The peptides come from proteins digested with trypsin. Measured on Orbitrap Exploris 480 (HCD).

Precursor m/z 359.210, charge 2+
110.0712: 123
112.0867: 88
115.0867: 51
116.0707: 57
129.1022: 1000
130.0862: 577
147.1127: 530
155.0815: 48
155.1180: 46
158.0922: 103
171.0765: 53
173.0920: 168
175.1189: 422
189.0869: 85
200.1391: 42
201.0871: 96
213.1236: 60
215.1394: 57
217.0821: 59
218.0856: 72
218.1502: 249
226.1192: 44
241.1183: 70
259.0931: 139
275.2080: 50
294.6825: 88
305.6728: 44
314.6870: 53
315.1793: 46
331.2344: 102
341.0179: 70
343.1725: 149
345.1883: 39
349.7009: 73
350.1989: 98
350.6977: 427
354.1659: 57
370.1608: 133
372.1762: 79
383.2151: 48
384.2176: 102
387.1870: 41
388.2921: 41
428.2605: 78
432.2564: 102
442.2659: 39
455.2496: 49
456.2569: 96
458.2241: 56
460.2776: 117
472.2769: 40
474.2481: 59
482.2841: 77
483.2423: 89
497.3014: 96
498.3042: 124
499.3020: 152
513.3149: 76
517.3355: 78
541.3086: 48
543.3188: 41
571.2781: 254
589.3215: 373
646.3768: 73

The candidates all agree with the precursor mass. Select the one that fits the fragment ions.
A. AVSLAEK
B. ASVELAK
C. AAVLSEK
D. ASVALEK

ASVELAK, labeled B. Tally of matched b and y ions: 4 for A, 6 for B, 3 for C and 4 for D.

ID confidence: secure, 98%
Marked peaks: y1-H2O (129.10), y1-NH3 (130.09), y1 (147.11), y2-H2O (200.14), y2 (218.15), y6-H2O++ (314.69), y6-NH3++ (315.18), y3 (331.23), p-NH3++ (350.70), b4 (387.19), y4-H2O (442.27), y4 (460.28), y6 (646.38)